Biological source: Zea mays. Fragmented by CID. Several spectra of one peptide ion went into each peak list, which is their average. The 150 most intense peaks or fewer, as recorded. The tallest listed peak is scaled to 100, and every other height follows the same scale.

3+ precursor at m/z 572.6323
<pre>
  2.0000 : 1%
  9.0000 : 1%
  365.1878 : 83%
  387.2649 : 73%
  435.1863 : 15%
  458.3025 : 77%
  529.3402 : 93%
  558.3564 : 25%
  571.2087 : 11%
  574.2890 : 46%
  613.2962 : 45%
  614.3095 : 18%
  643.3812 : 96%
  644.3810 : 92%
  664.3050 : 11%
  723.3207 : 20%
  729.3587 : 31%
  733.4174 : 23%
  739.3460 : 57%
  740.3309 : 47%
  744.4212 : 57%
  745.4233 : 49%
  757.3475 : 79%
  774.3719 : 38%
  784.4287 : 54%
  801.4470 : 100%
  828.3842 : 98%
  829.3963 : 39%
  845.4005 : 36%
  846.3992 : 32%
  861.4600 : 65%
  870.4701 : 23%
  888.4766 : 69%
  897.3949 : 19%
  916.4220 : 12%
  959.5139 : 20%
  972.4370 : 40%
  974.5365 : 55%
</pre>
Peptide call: NHIFTSGASGTNAAVIR - secure
Molecular formula: C73H118N24O24
Monoisotopic mass: 1714.8751 Da
Bonds covered: 10 of 16
Stretches of unproven order: N1-I3, F4-T5, S6-G7, V15-R17
Ion assignments: y3 (387.2649), y4 (458.3025), y5 (529.3402), y6 (643.3812), y7 (744.4212), y8 (801.4470), y9 (888.4766), y10 (959.5139), b3 (365.1878), b5 (613.2962), b7 (757.3475), b8 (828.3842), b10 (972.4370), y8-NH3 (784.4287), y9-H2O (870.4701), b7-H2O (739.3460), b7-NH3 (740.3309), a7 (729.3587), b5 isotope (614.3095), y7 isotope (745.4233), b8 isotope (829.3963)